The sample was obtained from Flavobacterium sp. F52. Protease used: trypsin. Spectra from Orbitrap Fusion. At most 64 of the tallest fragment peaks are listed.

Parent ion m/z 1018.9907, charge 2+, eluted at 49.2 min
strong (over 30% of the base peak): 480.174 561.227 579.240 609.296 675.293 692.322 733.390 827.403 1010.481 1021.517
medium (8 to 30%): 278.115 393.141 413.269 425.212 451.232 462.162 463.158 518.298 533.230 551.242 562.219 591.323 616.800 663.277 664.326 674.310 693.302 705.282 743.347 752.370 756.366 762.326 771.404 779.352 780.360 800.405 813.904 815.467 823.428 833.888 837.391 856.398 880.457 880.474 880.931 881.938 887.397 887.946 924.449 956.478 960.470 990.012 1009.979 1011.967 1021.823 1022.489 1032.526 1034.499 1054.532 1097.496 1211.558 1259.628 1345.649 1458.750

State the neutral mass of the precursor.
By the relation M = (m/z − 1.00728) × 2, M is 2035.967 Da.

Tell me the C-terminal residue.
Arginine, written R.

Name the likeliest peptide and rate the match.
NYDSVLSGFNIAFGTEFR
ID confidence: 99%

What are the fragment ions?
b2	278.115
b3	393.141
y3	451.232
b4-H2O	462.162
b4	480.174
a5	551.242
b5-H2O	561.227
b5-NH3	562.219
b5	579.240
y5	609.296
y12-H2O^2	664.326
b6-H2O	674.310
b6-NH3	675.293
b6	692.322
y6	756.366
b7-NH3	762.326
b7	779.352
y15-H2O^2	813.904
y7	827.403
parent-H2O^2	1009.979
parent-NH3^2	1010.481
y9	1054.532
b10	1097.496
y12	1345.649
y13	1458.750

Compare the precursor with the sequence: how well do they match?
Computed m/z 1018.9893, giving +1.4 ppm error.

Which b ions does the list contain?
b2, b3, b4, b5, b6, b7 and b10.

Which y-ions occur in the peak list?
y3, y5, y6, y7, y9, y12 and y13.

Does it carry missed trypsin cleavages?
Missed sites: 0.